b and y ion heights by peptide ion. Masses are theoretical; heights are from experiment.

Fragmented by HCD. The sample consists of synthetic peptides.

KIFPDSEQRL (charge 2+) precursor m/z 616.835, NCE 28
242.1863	15	b(2)
389.2547	28	b(3)
416.2616	10	y(3)
422.7116	17	y(7)(2+)
496.2458	51	y(8)(2+)
545.3042	1	y(4)
551.2880	3	b(9)(2+)
601.3344	4	b(5)
632.3362	18	y(5)
747.3632	7	y(6)
817.4091	4	b(7)
844.4159	100	y(7)
991.4843	78	y(8)
1104.5684	21	y(9)

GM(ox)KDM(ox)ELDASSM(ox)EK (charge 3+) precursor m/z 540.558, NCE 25
147.1128	5	y(1)
205.0641	5	b(2)
276.1554	3	y(2)
298.1143	2	b(5)(2+)
299.1311	3	y(5)(2+)
334.6496	5	y(6)(2+)
362.6357	18	b(6)(2+)
392.1631	4	y(7)(2+)
419.1777	23	b(7)(2+)
423.1908	3	y(3)
448.1860	2	b(4)
448.7051	4	y(8)(2+)
476.6912	29	b(8)(2+)
510.2228	19	y(4)
512.2097	11	b(9)(2+)
513.2264	8	y(9)(2+)
555.7257	2	b(10)(2+)
595.2214	4	b(5)
597.2549	48	y(5)
668.2920	46	y(6)
708.3051	48	y(12)(2+)
724.2640	42	b(6)
783.3189	100	y(7)
837.3481	7	b(7)
896.4030	7	y(8)
952.3751	5	b(8)

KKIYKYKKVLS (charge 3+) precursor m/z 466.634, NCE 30
106.0499	35	y(1)
129.1022	100	b(2)(2+)
219.1339	19	y(2)
257.1972	10	b(2)
331.2234	10	b(5)(2+)
369.2314	17	y(6)(2+)
370.2813	6	b(3)
412.7551	11	b(6)(2+)
433.2789	8	y(7)(2+)
446.2973	9	y(4)
514.8106	15	y(8)(2+)
533.3446	13	b(4)
540.8500	5	b(8)(2+)
571.3526	58	y(9)(2+)
574.3923	22	y(5)
590.3843	17	b(9)(2+)
635.4001	91	y(10)(2+)
646.9263	26	b(10)(2+)
661.4396	6	b(5)
737.4556	14	y(6)
824.5029	8	b(6)
865.5505	11	y(7)

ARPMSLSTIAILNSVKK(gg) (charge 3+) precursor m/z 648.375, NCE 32
261.1557	33	y(1)
328.6811	6	b(6)(2+)
372.1971	7	b(7)(2+)
389.2507	56	y(2)
422.7209	8	b(8)(2+)
479.2629	21	b(9)(2+)
488.3191	15	y(3)
514.7815	38	b(10)(2+)
543.2708	13	b(5)
571.3235	13	b(11)(2+)
575.3511	29	y(4)
656.3549	15	b(6)
689.3940	94	y(5)
743.3868	22	b(7)
802.4781	73	y(6)
844.4346	80	b(8)
915.5622	35	y(7)
957.5186	30	b(9)
986.5993	27	y(8)
1028.5558	100	b(10)
1141.6398	34	b(11)

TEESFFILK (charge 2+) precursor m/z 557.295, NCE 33
147.1128	33	y(1)
231.0975	83	b(2)
260.1969	37	y(2)
360.1401	7	b(3)
373.2809	25	y(3)
520.3494	26	y(4)
667.4178	17	y(5)
754.4498	51	y(6)
883.4924	100	y(7)
1012.5350	14	y(8)

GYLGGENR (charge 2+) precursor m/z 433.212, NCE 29
175.1190	4	y(1)
221.0921	20	b(2)
289.1619	9	y(2)
323.1694	4	y(6)(2+)
334.1761	1	b(3)
391.1976	1	b(4)
418.2045	1	y(3)
475.2259	14	y(4)
532.2474	100	y(5)
645.3315	53	y(6)

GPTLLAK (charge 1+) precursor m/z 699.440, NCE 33
147.1128	37	y(1)
155.0815	16	b(2)
218.1499	44	y(2)
256.1292	100	b(3)
331.2340	90	y(3)
369.2133	86	b(4)
444.3181	42	y(4)
482.2973	49	b(5)
553.3344	33	b(6)
642.4185	9	y(6)

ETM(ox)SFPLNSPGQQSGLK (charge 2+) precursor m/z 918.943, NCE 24
147.1128	3	y(1)
317.2183	2	y(3)
378.1329	4	b(3)
404.2504	4	y(4)
465.1650	4	b(4)
532.3090	2	y(5)
612.2334	7	b(5)
613.3304	8	y(12)(2+)
686.8646	5	y(13)(2+)
717.3890	2	y(7)
803.8983	2	y(15)(2+)
814.4418	18	y(8)
822.3702	2	b(7)
901.4738	13	y(9)
1015.5167	13	y(10)
1023.4452	3	b(9)
1128.6007	3	y(11)
1225.6536	100	y(12)
1372.7219	4	y(13)
1459.7540	7	y(14)